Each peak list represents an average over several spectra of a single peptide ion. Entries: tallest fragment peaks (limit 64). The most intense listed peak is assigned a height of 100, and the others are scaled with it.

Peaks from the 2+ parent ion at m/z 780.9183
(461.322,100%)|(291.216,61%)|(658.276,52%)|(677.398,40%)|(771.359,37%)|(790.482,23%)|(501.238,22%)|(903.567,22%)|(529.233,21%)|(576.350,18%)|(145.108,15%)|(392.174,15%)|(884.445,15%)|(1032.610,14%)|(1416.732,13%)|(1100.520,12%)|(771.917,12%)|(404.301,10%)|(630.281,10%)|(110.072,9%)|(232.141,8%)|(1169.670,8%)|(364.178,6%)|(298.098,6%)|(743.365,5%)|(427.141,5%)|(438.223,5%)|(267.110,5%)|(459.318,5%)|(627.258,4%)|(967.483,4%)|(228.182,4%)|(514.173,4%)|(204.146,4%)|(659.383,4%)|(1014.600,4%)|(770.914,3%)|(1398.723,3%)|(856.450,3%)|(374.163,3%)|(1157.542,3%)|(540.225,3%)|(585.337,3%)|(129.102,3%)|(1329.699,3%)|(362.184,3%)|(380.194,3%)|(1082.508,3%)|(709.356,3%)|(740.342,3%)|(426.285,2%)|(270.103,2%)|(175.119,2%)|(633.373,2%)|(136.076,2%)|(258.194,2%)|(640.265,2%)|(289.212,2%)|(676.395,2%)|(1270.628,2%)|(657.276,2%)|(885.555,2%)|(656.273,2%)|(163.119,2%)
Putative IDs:
1. [+144.1021]-SC[+57.0215]HELITDGLK[+144.1021] | confident
PTMs: an iTRAQ 4-plex tag on the N-terminus, carbamidomethylation on C2 and an iTRAQ 4-plex tag on K11
Elemental formula: C61[13C]6H113N17[15N]2O21S
Bond coverage: 10 of 10
Protein: Large ribosomal subunit protein P2 (MAL3P3.19, O00806)
Position in protein: 52-62
Organism: Plasmodium falciparum
Order not fixed by the main ion series: none
Fragment matches:
461.322  y3+
291.216  y1+
658.276  b4+
677.398  y5+
771.359  b5+
790.482  y6+
501.238  a3+
903.567  y7+
529.233  b3+
576.350  y4+
145.108  cleaved tag
392.174  b2+
884.445  b6+
1032.610  y8+
1100.520  b8+
771.917  precursor-H2O++
404.301  y2+
630.281  a4+
110.072  immonium H
232.141  b1+
1169.670  y9+
364.178  a2+
298.098  C[+57.0215]H internal
743.365  a5+
427.141  C[+57.0215]HE internal
267.110  HE internal
967.483  b7-H2O+
204.146  a1+
659.383  y5-H2O+
1014.600  y8-H2O+
856.450  a6+
374.163  b2-H2O+
1157.542  b9+
540.225  C[+57.0215]HEL internal
585.337  y9++
1329.699  y10+
362.184  HEL-H2O internal
380.194  HEL internal
1082.508  b8-H2O+
270.103  C[+57.0215]H-CO internal
640.265  b4-H2O+
1270.628  b10+
885.555  y7-H2O+

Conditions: The sample under study is from Plasmodium falciparum. Fragmentation technique: HCD.